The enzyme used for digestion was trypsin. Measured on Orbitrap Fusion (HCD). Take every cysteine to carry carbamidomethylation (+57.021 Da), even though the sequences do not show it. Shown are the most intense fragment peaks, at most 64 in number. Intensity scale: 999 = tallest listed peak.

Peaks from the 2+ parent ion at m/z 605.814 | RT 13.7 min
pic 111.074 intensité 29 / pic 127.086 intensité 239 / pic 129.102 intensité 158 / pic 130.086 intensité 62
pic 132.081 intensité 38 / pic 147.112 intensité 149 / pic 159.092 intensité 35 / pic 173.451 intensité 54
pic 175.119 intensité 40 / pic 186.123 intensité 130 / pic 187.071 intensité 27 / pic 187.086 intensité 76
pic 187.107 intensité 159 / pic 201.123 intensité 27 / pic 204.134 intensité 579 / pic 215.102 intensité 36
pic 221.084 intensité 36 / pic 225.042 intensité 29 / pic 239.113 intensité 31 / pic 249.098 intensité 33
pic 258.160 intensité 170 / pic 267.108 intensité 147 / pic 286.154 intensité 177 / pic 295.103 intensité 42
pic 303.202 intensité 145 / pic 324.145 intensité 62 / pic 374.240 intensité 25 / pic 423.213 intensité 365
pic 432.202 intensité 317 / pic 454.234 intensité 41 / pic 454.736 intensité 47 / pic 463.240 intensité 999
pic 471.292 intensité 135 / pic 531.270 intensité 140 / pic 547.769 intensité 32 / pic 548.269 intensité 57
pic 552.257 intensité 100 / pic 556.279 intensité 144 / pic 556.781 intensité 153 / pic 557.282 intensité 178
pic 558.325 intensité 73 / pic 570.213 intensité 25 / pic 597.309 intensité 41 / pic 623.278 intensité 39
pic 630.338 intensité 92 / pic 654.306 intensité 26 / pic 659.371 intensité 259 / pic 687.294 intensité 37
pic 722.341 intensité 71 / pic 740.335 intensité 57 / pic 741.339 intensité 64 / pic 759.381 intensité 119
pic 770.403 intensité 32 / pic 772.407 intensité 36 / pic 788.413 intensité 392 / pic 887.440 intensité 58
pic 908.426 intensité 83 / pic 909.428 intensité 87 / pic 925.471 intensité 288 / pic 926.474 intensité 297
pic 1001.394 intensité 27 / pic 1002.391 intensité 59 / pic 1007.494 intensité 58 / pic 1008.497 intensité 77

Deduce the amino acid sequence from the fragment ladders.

In neutral form, the 2+ precursor at m/z 605.814 has a mass of 1209.613 Da.

Start at 19.018 (water plus a proton) and follow the y series from the C-terminus:
y1 147.112: +128.094 = K
y2 204.134: +57.022 = G
y3 303.202: +99.068 = V
y4 374.240: +71.038 = A
y5 471.292: +97.052 = P
y6 558.325: +87.033 = S
y7 659.371: +101.046 = T
y8 788.413: +129.042 = E
y9 925.471: +137.058 = H
Subtract the last y ion from the whole peptide (MH+): 285.15 = maybe E + R, or V + W; order not shown

In the b series, reading runs from the N-terminus and begins at a proton (1.007):
b2 286.154: +285.147 = maybe E + R, or V + W; order not shown
b3 423.213: +137.059 = H
b4 552.257: +129.044 = E
b6 740.335: +188.078 = maybe G + M, or S + T; order not shown
b8 908.426: +168.091 = maybe A + P; order not shown
b9 1007.494: +99.068 = V
Mass difference, last b ion to MH+ minus H2O: 185.12 = maybe G + K; order not shown

These steps get as far as <gap 285.147>HETSPAVGK, leaving the gaps open.

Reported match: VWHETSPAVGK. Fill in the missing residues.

Gap 285.147 -> VW (285.148)
Calculated mass 1209.614 Da; observed 1209.613 Da.

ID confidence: 0.99
Labelled peaks:
y1 147.112
y2 204.134
y3 303.202
y4 374.240
y5 471.292
y6 558.325
y7 659.371
y8 788.413
y9 925.471
y9^2+ 463.240
y10^2+ 556.279
b2 286.154
b3 423.213
b4 552.257
b6 740.335
b8 908.426
b9 1007.494
y1-H2O 129.102
y1-NH3 130.086
y2-H2O 186.123
y2-NH3 187.107
y8-H2O 770.403
y9-H2O^2+ 454.234
y10-NH3^2+ 547.769
a2 258.160
HE-CO internal 239.113
HE-H2O internal 249.098
HE internal 267.108
WH internal 324.145
Imm-W 159.092
y9-H2O^2+ M+1 454.736
y10^2+ M+1 556.781
y10^2+ M+2 557.282
b8 M+1 909.428
y9 M+1 926.474